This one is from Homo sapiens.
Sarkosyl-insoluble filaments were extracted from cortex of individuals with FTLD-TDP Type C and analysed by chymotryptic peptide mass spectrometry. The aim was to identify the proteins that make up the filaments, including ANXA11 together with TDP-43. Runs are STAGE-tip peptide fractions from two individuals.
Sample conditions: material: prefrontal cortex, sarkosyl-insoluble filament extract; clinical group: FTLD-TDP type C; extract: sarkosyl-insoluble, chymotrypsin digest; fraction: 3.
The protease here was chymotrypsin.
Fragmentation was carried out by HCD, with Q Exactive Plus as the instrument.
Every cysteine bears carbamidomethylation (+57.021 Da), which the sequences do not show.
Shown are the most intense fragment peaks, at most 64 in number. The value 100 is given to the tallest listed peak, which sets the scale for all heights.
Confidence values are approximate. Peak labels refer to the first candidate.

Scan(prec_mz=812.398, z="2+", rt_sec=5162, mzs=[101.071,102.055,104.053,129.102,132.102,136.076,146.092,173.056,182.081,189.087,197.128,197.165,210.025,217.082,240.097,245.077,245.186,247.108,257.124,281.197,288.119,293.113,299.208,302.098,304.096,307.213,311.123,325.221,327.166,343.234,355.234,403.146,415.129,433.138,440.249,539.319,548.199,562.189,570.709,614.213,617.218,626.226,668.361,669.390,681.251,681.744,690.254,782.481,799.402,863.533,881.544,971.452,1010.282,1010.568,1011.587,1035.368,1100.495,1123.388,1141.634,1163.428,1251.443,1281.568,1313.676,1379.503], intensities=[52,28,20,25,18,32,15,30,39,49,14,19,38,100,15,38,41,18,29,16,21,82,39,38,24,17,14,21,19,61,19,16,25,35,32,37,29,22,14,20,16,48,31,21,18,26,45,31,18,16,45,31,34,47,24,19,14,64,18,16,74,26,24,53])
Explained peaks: {"y1 +Y": 182.081, "y2 +E": 311.123, "y5 +MGD": 614.213, "y12": 1281.568, "b3 +KTI": 343.234, "b7": 669.390, "b8 +L": 782.481, "b9 +V": 881.544, "b11 +EM": 1141.634, "b13 +GD": 1313.676, "y2-H2O": 293.113, "b3-H2O": 325.221, "b9-H2O": 863.533, "GDE internal": 302.098, "MGD internal": 304.096, "PGTA internal": 327.166, "EMGD internal": 433.138, "PGTAL internal": 440.249, "PGTALV internal": 539.319, "imm. E": 102.055, "imm. M": 104.053, "imm. Y": 136.076}
Best match: KTIPGTALVEMGDEY
Chance of being right: 99%
Close rivals: none in contention
Mods: none
Chemical formula: C71H114N16O25S
Calculated mass: 1622.7862 Da
Share of listed intensity explained: 35%
Backbone bonds with an ion: 8 of 14
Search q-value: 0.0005
From protein: Heterogeneous nuclear ribonucleoprotein L-like (HNRNPLL, Q8WVV9)
Residues: 369-383
Observed mass: 1622.781 Da
Order not fixed by the main ion series: K1-I3, P4-A7, G12-D13